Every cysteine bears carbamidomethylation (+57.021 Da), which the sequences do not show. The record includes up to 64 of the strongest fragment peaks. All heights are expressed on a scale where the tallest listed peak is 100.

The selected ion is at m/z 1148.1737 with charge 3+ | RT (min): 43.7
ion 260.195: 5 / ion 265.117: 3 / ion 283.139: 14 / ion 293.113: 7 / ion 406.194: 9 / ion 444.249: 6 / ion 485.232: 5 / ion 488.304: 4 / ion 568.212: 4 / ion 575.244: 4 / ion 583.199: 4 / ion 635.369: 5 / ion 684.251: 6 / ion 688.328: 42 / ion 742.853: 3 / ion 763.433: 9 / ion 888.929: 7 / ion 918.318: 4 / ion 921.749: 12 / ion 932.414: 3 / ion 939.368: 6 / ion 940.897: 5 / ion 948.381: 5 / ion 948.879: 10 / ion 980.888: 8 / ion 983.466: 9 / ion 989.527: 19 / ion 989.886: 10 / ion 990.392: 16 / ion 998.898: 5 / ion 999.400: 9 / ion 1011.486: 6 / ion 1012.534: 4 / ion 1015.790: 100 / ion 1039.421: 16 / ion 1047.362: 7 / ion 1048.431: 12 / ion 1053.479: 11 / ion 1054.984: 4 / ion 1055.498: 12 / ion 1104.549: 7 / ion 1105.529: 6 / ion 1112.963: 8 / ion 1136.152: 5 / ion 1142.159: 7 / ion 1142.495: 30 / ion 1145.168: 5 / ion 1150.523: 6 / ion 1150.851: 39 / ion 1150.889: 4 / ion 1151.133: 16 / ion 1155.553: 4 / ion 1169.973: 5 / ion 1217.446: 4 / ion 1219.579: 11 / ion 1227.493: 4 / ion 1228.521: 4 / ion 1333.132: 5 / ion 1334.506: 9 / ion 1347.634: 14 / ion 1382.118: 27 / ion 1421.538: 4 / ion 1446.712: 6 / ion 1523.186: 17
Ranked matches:
  RCS(ph)VTSM(ox)ESTVSSGTQTTVQDDPEQFEVIK (95%)
Modifications: phosphorylation on S3 and oxidation on M7 | Chemical formula: C137H225N38O59PS2 | Calculated mass: 3441.4953 Da | Mass error: +1.1 ppm | Bond coverage: 17 of 29 | Organism: Homo sapiens | Neutral mass: 3441.499 Da | Residues the ladder does not order: R1-V4, S6-M7, S9-V11, S13-T15, Q16-T17, P23-E24, E27-V28, I29-K30
Fragment assignments: 260.195 is y2 | 488.304 is y4 | 635.369 is y5 | 763.433 is y6 | 989.527 is y8 | 1104.549 is y9 | 1219.579 is y10 | 1347.634 is y11 | 1446.712 is y12 | 888.929 is y15++ | 1011.486 is y18++ | 1054.984 is y19++ | 583.199 is b4 | 684.251 is b5 | 918.318 is b7 | 1047.362 is b8 | 1334.506 is b11 | 1421.538 is b12 | 948.381 is b17++ | 998.898 is b18++ | 1048.431 is b19++ | 1169.973 is b21++ | 1227.493 is b22++ | 485.232 is b4-H3PO4 | 1217.446 is b10-H2O | 939.368 is b17-H2O++ | 989.886 is b18-H2O++ | 990.392 is b18-NH3++ | 1039.421 is b19-H2O++ | 1142.159 is prec-H2O+++ | 1142.495 is prec-NH3+++ | 948.879 is b17++ M+1 | 999.400 is b18++ M+1

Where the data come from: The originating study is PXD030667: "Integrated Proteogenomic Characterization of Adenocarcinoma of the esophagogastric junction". Source organism: Homo sapiens. The digesting enzyme was trypsin. The spectra were recorded on autoflex.